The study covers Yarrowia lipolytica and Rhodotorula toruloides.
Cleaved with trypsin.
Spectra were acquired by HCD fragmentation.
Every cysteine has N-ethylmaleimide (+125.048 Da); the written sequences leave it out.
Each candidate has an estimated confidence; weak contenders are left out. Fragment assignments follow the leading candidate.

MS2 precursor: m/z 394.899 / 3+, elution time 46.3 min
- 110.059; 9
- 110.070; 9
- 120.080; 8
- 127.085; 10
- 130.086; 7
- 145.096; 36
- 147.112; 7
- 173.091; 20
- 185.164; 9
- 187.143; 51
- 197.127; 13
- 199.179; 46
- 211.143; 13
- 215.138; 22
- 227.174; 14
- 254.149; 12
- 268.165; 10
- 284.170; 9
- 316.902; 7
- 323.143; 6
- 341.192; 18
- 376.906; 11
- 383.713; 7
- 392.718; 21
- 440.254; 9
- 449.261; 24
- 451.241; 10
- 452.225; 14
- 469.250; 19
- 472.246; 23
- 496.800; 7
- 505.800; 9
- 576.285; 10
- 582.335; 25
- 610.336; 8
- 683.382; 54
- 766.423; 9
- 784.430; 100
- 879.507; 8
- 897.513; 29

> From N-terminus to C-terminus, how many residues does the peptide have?
11 residues in total.

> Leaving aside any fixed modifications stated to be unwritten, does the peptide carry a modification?
Modifications to report: none.

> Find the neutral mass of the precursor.
1181.675 Da, where the mass equals 3 times (m/z − 1.00728).

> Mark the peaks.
{"y1": 147.112, "y2": 284.170, "y3": 341.192, "y4": 469.250, "y5": 582.335, "y6": 683.382, "y7": 784.430, "y7^2": 392.718, "y8": 897.513, "y8^2": 449.261, "y9^2": 505.800, "b2": 173.091, "y1-NH3": 130.086, "y4-H2O": 451.241, "y4-NH3": 452.225, "y7-H2O": 766.423, "y7-H2O^2": 383.713, "y8-H2O": 879.507, "y8-H2O^2": 440.254, "y9-H2O^2": 496.800, "b3-H2O": 268.165, "a2": 145.096, "int(TL-CO)": 187.143, "int(TL-H2O)": 197.127, "int(LL-CO)": 199.179, "int(TL)": 215.138, "int(LL)": 227.174, "int(QGH)": 323.143, "H immonium": 110.070}

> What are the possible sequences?
1. ATLLTTLQGHK (very strong)